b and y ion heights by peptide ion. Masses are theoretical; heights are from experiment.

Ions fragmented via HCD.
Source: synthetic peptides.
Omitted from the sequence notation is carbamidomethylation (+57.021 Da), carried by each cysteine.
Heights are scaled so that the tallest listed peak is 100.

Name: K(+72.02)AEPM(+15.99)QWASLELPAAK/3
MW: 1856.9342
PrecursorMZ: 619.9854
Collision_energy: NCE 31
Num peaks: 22
147.1128 61 y1
218.1499 15 y2
272.1605 44 b2
289.1870 1 y3
323.1493 25 b5++
371.2289 20 y7++
386.2398 85 y4
387.1786 12 b6++
401.2031 100 b3
498.2558 55 b4
499.3239 45 y5
615.7948 7 b10++
628.3665 50 y6
645.2913 15 b5
680.3161 14 b11++
729.3765 16 y13++
741.4505 20 y7
773.3498 66 b6
828.4825 44 y8
829.4163 13 y15++
899.5197 32 y9
1085.5990 3 y10

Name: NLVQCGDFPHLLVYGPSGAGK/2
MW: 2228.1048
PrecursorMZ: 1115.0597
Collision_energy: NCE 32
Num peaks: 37
147.1128 38 y1
204.1343 19 y2
228.1343 100 b2
275.1714 8 y3
327.2027 69 b3
332.1928 17 y4
419.2249 7 y5
455.2613 11 b4
516.2776 49 y6
531.3031 2 y11++
573.2991 53 y7
599.8326 2 y12++
615.2919 8 b5
641.3058 6 b11++
721.8932 6 y14++
736.3624 96 y8
779.4066 7 y15++
787.3403 7 b7
835.4308 40 y9
934.4088 14 b8
948.5149 29 y10
951.9620 18 y18++
977.9777 3 b18++
1001.4962 43 y19++
1031.4615 2 b9
1061.5990 20 y11
1198.6578 8 y12
1281.6045 17 b11
1295.7107 56 y13
1394.6885 14 b12
1442.7791 39 y14
1493.7570 21 b13
1614.8275 7 y16
1656.8203 9 b14
1774.8582 21 y17
1897.9265 1 b17
1902.9167 2 y18

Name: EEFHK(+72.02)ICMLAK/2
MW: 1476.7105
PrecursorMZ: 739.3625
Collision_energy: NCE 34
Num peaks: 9
147.1128 87 y1
218.1499 100 y2
259.0925 40 b2
331.2340 27 y3
406.1609 12 b3
462.2745 25 y4
543.2198 17 b4
743.3359 70 b5
856.4199 57 b6

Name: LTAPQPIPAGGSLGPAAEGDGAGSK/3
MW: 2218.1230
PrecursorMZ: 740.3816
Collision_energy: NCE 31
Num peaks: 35
147.1128 52 y1
215.1390 23 b2
286.1761 5 b3
291.1663 14 y3
362.2034 12 y4
419.2249 49 y5
480.2251 93 y11++
508.7358 14 y12++
511.2875 22 b5
534.2518 17 y6
591.2733 63 y7
608.3402 10 b6
637.3046 2 y15++
701.3339 1 y17++
720.3159 32 y8
721.4243 49 b7
749.8602 21 y18++
791.3530 92 y9
806.4023 6 y19++
862.3901 35 y10
889.5142 5 b9
946.5356 4 b10
959.4429 100 y11
967.4843 1 y22++
1003.5571 5 b11
1016.4644 85 y12
1090.5891 23 b12
1129.5483 5 y13
1203.6732 3 b13
1216.5804 1 y14
1260.6947 12 b14
1273.6019 4 y15
1401.6605 5 y17
1498.7133 2 y18
1611.7972 3 y19

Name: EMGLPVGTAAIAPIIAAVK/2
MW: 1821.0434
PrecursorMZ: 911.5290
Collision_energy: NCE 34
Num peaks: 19
147.1128 15 y1
246.1812 12 y2
261.0904 22 b2
317.2183 14 y3
318.1118 89 b3
388.2554 28 y4
431.1959 10 b4
501.3395 19 y5
696.4347 21 y15++
711.4763 100 y7
782.5134 81 y8
895.5975 39 y9
966.6346 62 y10
1037.6718 50 y11
1111.5817 4 b12
1138.7194 22 y12
1195.7408 99 y13
1294.8093 14 y14
1391.8621 79 y15

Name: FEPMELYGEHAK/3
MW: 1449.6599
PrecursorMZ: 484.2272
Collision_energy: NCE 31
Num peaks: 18
147.1128 100 y1
178.1080 2 y3++
218.1499 31 y2
277.1183 59 b2
352.6718 15 y6++
355.2088 57 y3
374.1711 11 b3
409.2138 6 y7++
505.2115 10 b4
539.2553 10 y9++
541.2729 96 y5
587.7817 51 y10++
634.2542 9 b5
704.3362 66 y6
817.4203 44 y7
910.4015 2 b7
946.4629 57 y8
1077.5034 28 y9

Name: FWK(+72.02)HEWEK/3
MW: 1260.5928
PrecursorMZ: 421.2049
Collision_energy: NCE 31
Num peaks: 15
147.1128 92 y1
276.1554 11 y2
296.1423 2 y4++
336.1686 10 b4++
364.6718 21 y5++
462.2347 28 y3
464.7298 100 y6++
493.7296 4 b6++
534.2711 7 b3
557.7695 61 y7++
591.2773 18 y4
671.3300 4 b4
728.3362 84 y5
800.3726 5 b5
928.4523 18 y6

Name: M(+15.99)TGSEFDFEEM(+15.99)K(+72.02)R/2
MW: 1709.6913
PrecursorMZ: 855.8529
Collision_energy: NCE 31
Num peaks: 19
175.1190 38 y1
249.0903 100 b2
306.1118 12 b3
375.2350 23 y2
393.1439 14 b4
464.2157 3 y6++
522.1865 24 b5
522.2704 24 y3
651.3130 38 y4
669.2549 4 b6
780.3557 48 y5
784.2818 3 b7
927.4241 45 y6
1042.4509 63 y7
1189.5194 41 y8
1318.5620 11 y9
1405.5940 9 y10
1462.6155 11 y11
1563.6632 5 y12